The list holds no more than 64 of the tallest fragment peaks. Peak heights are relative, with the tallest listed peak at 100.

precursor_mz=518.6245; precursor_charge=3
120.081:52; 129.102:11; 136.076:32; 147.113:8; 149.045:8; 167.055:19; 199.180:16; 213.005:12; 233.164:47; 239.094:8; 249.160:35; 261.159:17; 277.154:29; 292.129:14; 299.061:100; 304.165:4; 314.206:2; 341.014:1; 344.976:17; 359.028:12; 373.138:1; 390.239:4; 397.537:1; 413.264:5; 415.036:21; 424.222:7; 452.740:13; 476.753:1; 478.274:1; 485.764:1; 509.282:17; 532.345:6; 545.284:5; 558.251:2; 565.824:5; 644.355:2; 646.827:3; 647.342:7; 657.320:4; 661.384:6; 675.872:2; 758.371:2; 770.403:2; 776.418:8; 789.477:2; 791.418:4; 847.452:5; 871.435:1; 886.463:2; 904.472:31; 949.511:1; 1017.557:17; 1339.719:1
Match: FLYLLGADEGKVTK (99%)
Modified residues: none
Matched intensity: 56%
Cleavages seen: 9 of 13
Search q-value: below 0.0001
Source protein: NADH-ubiquinone oxidoreductase 75 kDa subunit, mitochondrial (nuo-5, Q9N4Y8)
Location: 544-557
Neutral mass: 1552.852 Da
Order not fixed by the main ion series: F1-L2, G10-T13
Interpreted peaks: 120.081 Imm-F, 129.102 y1-H2O, 136.076 Imm-Y, 147.113 y1, 233.164 a2, 249.160 int(LY-CO), 261.159 b2, 277.154 int(LY), 373.138 int(GADE), 390.239 int(LYL), 424.222 b3, 452.740 y9^2, 509.282 y10^2, 532.345 y5, 565.824 y11^2, 644.355 y6-NH3, 661.384 y6, 776.418 y7, 847.452 y8, 886.463 y9-H2O, 904.472 y9, 1017.557 y10

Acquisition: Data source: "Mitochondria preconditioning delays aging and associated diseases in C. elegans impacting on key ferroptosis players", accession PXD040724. The sample was obtained from Caenorhabditis elegans. Sample details: material: whole worms; extract: tryptic digest of worm lysate. The proteins underwent trypsin digestion. The instrument used was Q Exactive.